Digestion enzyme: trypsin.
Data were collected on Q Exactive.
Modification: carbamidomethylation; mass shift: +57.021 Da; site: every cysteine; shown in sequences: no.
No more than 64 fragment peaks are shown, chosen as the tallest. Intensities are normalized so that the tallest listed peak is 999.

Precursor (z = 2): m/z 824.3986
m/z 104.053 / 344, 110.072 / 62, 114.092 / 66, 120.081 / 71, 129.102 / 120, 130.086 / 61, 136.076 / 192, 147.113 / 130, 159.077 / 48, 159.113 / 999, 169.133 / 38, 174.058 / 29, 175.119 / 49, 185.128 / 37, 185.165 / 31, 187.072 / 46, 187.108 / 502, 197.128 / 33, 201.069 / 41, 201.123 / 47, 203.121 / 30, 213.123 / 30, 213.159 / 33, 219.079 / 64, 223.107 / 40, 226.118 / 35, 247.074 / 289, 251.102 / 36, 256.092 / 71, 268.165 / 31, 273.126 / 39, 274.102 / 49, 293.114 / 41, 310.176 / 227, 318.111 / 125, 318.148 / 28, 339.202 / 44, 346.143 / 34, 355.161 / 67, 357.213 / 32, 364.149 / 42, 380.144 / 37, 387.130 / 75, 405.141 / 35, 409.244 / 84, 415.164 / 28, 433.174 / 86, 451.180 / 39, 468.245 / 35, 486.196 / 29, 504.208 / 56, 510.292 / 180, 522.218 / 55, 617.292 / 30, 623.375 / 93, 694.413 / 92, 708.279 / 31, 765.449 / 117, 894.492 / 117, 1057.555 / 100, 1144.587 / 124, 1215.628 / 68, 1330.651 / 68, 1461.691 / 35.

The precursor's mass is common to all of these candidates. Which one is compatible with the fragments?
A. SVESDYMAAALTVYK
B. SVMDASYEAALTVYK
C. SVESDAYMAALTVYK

Option B: SVMDASYEAALTVYK. Matching b and y ions: 9 for A, 17 for B and 9 for C.

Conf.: confident, 99%
Fragment assignments: Imm-M at 104.053, y1-H2O at 129.102, y1-NH3 at 130.086, Imm-Y at 136.076, y1 at 147.113, int(AS) at 159.077, a2 at 159.113, int(AL) at 185.128, int(DA) at 187.072, b2 at 187.108, int(TV) at 201.123, int(MD-CO) at 219.079, int(SY-CO) at 223.107, int(MD) at 247.074, int(SY) at 251.102, int(DAS-H2O) at 256.092, int(DAS) at 274.102, int(YE) at 293.114, y2 at 310.176, int(MDA) at 318.111, b3 at 318.148, int(VMD) at 346.143, int(AALT) at 357.213, int(YEA) at 364.149, int(SYE) at 380.144, int(MDAS) at 405.141, y3 at 409.244, b4-H2O at 415.164, b4 at 433.174, int(ASYE) at 451.180, b5-H2O at 486.196, b5 at 504.208, y4 at 510.292, y5 at 623.375, y6 at 694.413, y7 at 765.449, y8 at 894.492, y9 at 1057.555, y10 at 1144.587, y11 at 1215.628, y12 at 1330.651, y13 at 1461.691